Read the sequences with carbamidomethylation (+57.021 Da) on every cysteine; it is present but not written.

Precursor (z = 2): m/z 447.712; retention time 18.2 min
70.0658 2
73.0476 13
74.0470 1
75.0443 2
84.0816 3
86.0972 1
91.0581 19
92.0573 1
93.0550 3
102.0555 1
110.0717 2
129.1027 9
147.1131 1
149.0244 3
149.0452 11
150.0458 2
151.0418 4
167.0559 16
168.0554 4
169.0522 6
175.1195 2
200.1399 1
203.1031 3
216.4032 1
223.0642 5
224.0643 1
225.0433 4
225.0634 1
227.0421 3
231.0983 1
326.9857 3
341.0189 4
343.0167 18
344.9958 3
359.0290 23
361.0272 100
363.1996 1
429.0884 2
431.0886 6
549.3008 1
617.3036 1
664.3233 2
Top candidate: TEDSVSTR
Confidence: 90%
Modified residues: none | Intensity explained: 4% | Cleavages seen: 4 of 7 | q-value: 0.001 | Organism: Ectocarpus siliculosus | Neutral mass: 893.409 Da | Stretches of unproven order: T1-E2, S4-V5, S6-T7
Ions assigned: {"102.0555": "Imm-E", "175.1195": "y1", "203.1031": "a2", "231.0983": "b2", "363.1996": "y3", "549.3008": "y5", "664.3233": "y6"}

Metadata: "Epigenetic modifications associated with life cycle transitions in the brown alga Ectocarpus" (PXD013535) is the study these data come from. The material is from Ectocarpus siliculosus. Conditions of this sample: strain: Ec32; material: histones from isolated nuclei; extract: acid-extracted histones, SDS-PAGE gel band, protease digest. Proteins were subjected to digestion with trypsin. Mass spectrometer Q Exactive HF-X, fragmentation HCD.